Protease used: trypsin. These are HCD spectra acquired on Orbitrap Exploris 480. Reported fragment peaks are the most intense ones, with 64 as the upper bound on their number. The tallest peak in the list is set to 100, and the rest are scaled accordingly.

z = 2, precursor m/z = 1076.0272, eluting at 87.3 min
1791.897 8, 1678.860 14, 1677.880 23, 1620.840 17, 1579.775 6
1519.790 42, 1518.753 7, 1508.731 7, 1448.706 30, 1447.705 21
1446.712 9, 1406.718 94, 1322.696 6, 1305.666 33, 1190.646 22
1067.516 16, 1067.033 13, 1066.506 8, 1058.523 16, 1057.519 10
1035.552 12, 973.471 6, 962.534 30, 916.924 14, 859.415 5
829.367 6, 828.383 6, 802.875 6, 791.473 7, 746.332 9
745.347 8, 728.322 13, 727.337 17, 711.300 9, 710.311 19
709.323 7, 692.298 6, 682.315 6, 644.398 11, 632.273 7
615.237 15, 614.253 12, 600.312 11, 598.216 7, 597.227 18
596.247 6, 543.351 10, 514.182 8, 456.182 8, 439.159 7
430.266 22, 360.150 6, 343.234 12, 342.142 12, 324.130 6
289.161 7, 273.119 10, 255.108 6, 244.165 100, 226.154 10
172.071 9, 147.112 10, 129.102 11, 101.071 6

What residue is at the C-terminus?
Lysine, i.e. K.

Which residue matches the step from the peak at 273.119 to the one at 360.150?
The distance between the peaks is 87.031, which fits the residue mass of serine (S), 87.032.

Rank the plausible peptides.
GNTSNGTITDLDGNFTLSVPK
Conf.: 0.99

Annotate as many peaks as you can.
244.165,y2
1406.718,y13
1519.790,y14
1305.666,y12
962.534,y9
1677.880,y16
1190.646,y11
430.266,y4
727.337,b8-H2O
1620.840,y15
1067.516,precursor-NH3^2
615.237,b7-NH3
728.322,b8-NH3
1067.033,precursor-H2O^2
614.253,b7-H2O
342.142,b4-H2O
343.234,y3
129.102,y1-H2O
644.398,y6
147.112,y1
543.351,y5
273.119,b3
226.154,y2-H2O
172.071,b2
1791.897,y17
514.182,b6-NH3
456.182,b5-H2O
745.347,b8
791.473,y7
632.273,b7
255.108,b3-H2O
829.367,b9-NH3
828.383,b9-H2O
360.150,b4

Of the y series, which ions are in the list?
y1, y2, y3, y4, y5, y6, y7, y9, y11, y12, y13, y14, y15, y16 and y17.

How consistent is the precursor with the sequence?
The error is -4.3 ppm, given a calculated m/z of 1076.0318.

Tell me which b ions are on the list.
b2, b3, b4, b7 and b8.